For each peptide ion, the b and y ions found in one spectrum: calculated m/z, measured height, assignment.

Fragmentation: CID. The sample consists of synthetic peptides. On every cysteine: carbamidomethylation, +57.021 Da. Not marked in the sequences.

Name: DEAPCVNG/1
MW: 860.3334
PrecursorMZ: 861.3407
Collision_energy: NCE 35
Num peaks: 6
449.181 1 y4
546.234 100 y5
573.197 3 b5
617.271 21 y6
672.266 38 b6
786.309 16 b7

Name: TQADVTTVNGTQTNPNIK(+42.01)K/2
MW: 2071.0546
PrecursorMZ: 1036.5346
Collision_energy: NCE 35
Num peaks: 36
317.218 15 y2
416.178 6 b4
515.246 8 b5
544.345 6 y4
616.294 6 b6
641.398 73 y5
678.367 1 y12^2
717.341 10 b7
728.891 3 y13^2
755.441 32 y6
779.415 3 y14^2
816.410 26 b8
828.949 6 y15^2
856.489 30 y7
886.463 4 y16^2
921.981 7 y17^2
930.453 11 b9
963.482 1 b18^2
984.547 22 y8
986.011 5 y18^2
987.474 6 b10
1085.595 14 y9
1088.522 2 b11
1142.616 41 y10
1216.580 8 b12
1256.659 100 y11
1317.628 4 b13
1355.728 20 y12
1431.671 12 b14
1456.775 31 y13
1557.823 32 y14
1642.767 2 b16
1656.891 5 y15
1755.851 12 b17
1771.918 3 y16
1925.956 5 b18

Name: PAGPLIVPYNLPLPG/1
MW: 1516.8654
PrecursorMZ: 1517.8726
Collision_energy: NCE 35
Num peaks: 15
549.340 11 b6
648.408 26 b7
745.461 2 b8
870.472 68 y8
908.524 11 b9
969.540 17 y9
1022.567 13 b10
1082.625 3 y10
1135.651 100 b11
1232.704 4 b12
1292.761 6 y12
1345.788 45 b13
1349.783 26 y13
1420.820 2 y14
1442.841 4 b14

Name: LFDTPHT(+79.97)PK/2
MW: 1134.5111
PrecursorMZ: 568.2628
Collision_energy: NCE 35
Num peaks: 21
244.166 21 y2
261.160 28 b2
281.623 2 y4^2
330.149 3 y5^2
356.177 4 b6^2
376.187 21 b3
380.673 5 y6^2
425.180 13 y3
438.187 25 y7^2
446.684 4 b7^2
477.234 31 b4
495.210 7 b8^2
511.721 59 y8^2
562.238 17 y4
659.291 57 y5
711.346 10 b6
760.339 29 y6
875.366 100 y7
892.360 9 b7
989.413 4 b8
1022.434 5 y8